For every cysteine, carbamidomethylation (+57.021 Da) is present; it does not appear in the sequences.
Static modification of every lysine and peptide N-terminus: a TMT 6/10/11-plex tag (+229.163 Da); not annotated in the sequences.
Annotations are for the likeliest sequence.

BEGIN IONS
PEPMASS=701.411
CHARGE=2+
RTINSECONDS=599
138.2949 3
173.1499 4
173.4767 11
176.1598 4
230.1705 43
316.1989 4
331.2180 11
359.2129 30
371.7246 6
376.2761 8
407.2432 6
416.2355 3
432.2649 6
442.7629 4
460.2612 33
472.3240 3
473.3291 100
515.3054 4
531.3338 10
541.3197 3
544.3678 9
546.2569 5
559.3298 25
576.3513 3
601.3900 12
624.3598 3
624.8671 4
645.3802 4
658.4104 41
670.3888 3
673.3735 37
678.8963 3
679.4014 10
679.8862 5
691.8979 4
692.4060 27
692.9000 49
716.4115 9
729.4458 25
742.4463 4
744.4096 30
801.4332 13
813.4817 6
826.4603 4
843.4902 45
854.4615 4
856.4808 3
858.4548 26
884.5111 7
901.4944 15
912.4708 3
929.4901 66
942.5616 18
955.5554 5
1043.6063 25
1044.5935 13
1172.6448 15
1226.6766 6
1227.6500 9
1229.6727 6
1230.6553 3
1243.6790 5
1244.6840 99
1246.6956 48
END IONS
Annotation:
230.17,whole tag
331.22,a1
359.21,b1
376.28,y1
432.26,a2
460.26,b2
473.33,y2
531.33,a3
541.32,b3-18
544.37,y3
559.33,b3
601.39,y4
645.38,a4
658.41,y5
673.37,b4
692.41,p-18^2+
692.90,p-17^2+
716.41,a5
729.45,y6
744.41,b5
801.43,b6
826.46,y7-17
843.49,y7
858.45,b7
901.49,a8
912.47,b8-17
929.49,b8
942.56,y8
1043.61,y9
What it could be:
#1 ETVNAGGAPK, 99%
Modifications: only the fixed ones
Formula: C55[13C]8H106N14[15N]2O19
Calculated mass: 1400.8029 Da
Bonds covered: 9 of 9
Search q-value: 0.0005
Protein match: C2 domain-containing protein (CHLRE_03g170200v5, A0A2K3DX09)
Residues: 457-466
Precursor neutral mass: 1400.807 Da
Order not shown by the fragments: none

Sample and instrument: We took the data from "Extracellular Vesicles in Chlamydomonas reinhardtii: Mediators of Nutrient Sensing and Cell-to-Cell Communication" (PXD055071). The origin of the sample is Chlamydomonas reinhardtii. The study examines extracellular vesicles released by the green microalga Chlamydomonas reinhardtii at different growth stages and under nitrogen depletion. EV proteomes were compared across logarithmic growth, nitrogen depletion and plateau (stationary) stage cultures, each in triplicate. Conditions of this sample: material: extracellular vesicles from culture medium. The proteins had been digested by trypsin. The fragmentation method was HCD, and the measurements were made on Orbitrap Fusion.